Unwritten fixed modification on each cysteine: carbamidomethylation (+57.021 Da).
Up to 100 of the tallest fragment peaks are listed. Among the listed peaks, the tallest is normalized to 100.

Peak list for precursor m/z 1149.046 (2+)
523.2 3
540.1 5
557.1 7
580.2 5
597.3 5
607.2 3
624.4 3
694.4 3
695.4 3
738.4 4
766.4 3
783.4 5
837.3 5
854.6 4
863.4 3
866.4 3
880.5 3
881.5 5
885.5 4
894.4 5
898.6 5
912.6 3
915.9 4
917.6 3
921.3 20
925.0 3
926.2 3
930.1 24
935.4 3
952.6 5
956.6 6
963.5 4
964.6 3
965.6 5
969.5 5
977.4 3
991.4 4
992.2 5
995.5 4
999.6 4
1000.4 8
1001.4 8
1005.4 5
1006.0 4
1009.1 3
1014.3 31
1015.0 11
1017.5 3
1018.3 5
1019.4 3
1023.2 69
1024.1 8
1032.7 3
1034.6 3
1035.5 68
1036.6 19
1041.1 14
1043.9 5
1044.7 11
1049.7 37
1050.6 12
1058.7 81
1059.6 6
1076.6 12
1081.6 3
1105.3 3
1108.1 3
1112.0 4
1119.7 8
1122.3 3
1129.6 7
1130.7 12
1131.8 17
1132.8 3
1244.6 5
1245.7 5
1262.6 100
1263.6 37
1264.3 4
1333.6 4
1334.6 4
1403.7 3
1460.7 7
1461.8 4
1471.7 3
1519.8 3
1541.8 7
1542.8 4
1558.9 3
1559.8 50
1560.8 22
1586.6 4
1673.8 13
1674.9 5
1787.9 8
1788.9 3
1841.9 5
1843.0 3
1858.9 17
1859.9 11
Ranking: {"GPIENLSDHLADPTVNNAWAY": "confident, 99%"}
Modified residues: none | Matched intensity: 64% | Backbone bonds with an ion: 10 of 20 | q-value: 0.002 | Precursor neutral mass: 2296.077 Da | Order taken from the database: G1-D8, A11-D12, P13-T14
Identified fragments:
y6 738.4
y9 +PTV 1035.5
y13 1471.7
b9 963.5
b10 +L 1076.6
b12 +AD 1262.6
b14 +PT 1460.7
b15 +V 1559.8
b17 +NN 1787.9
b18 +A 1858.9
b18++ 930.1
b19++ +W 1023.2
b20++ +A 1058.7
y8-NH3 921.3
y9-H2O 1017.5
b7-NH3 694.4
b11-H2O 1129.6
b12-H2O 1244.6
b15-H2O 1541.8
b18-NH3 1841.9
b20-H2O++ 1049.7
a9 935.4
b16 or y15 1673.8
y9 M+1 1036.6
b12 M+1 1263.6
b14 M+1 1461.8
b15 M+1 1560.8
b17 M+1 1788.9
b18-NH3 M+1 1843.0
b18 M+1 1859.9

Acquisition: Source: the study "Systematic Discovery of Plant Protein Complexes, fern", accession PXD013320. Sample source (organism): Ceratopteris richardii. Sample conditions: run type: fraction series; material: frond extract; extract: native extract, size exclusion chromatography. Digestion protease: trypsin. The instrument in this experiment was Orbitrap Fusion. Fragment masses are of low resolution, good to about 0.5 m/z.